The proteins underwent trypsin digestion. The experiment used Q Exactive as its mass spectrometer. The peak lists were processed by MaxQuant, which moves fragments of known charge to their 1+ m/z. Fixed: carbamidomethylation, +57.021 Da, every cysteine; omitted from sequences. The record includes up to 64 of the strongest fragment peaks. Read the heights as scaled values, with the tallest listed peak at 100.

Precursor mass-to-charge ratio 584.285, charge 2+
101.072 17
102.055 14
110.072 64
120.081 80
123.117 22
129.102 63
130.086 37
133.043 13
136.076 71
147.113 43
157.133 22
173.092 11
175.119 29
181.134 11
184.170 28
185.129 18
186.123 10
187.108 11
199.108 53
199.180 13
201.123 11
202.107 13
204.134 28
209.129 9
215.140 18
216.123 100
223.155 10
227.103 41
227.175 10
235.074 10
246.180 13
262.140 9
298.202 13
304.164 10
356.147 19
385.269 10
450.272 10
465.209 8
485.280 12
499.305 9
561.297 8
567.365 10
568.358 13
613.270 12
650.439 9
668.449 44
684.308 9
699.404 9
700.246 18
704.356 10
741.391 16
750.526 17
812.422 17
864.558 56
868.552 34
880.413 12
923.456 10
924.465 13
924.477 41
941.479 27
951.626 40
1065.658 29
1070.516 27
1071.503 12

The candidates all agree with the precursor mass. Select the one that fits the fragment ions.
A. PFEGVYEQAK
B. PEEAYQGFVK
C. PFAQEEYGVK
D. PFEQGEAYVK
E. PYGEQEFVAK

Best fit: B
Matching the b and y ions to the spectrum gives 3 for A, 9 for B, 4 for C, 4 for D and 2 for E.

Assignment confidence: 0.90
Explained peaks: {"y1": 147.113, "y2": 246.180, "y4": 450.272, "y6": 741.391, "y7": 812.422, "y8": 941.479, "y9": 1070.516, "b2": 227.103, "b3": 356.147, "y1-H2O": 129.102, "y1-NH3": 130.086, "y5-NH3": 561.297, "y8-H2O": 923.456, "a2": 199.108, "int(GFV)": 304.164, "immonium Q": 101.072, "immonium E": 102.055, "immonium F": 120.081, "immonium Y": 136.076}